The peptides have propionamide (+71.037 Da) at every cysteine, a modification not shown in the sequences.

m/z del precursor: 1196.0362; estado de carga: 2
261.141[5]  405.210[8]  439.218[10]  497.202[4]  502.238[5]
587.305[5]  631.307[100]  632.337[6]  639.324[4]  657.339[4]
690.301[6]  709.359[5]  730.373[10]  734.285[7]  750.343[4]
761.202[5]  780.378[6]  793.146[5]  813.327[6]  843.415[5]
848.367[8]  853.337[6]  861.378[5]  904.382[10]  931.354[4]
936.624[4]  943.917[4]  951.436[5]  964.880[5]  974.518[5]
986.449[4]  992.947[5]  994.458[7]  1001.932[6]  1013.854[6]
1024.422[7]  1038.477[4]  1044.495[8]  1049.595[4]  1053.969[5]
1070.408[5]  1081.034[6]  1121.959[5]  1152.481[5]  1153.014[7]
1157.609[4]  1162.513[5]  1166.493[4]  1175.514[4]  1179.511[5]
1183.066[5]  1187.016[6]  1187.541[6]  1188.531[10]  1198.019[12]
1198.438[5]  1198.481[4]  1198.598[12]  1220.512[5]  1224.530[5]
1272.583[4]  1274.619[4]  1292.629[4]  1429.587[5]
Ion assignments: y3+ 405.210 | y5+ 631.307 | y6+ 730.373 | y9+ 1044.495 | b6+ 734.285 | b8+ 904.382 | p-H2O++ 1187.016 | p-NH3++ 1187.541
Proposed sequence: QTSCQDGLSQDLNEAVPETER, 90%
Chemical formula: C95H155N29O41S
Calculated mass: 2390.0656 Da
Mass error: -3.2 ppm
Organism: Homo sapiens

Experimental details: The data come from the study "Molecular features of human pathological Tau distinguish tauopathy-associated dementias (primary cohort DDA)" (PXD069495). Organism(s): Homo sapiens. Sample details: material: cerebral cortex; clinical group: chronic traumatic encephalopathy; extract: sarkosyl-insoluble fraction. enzyme=trypsin. Analysis was carried out on timsTOF Pro.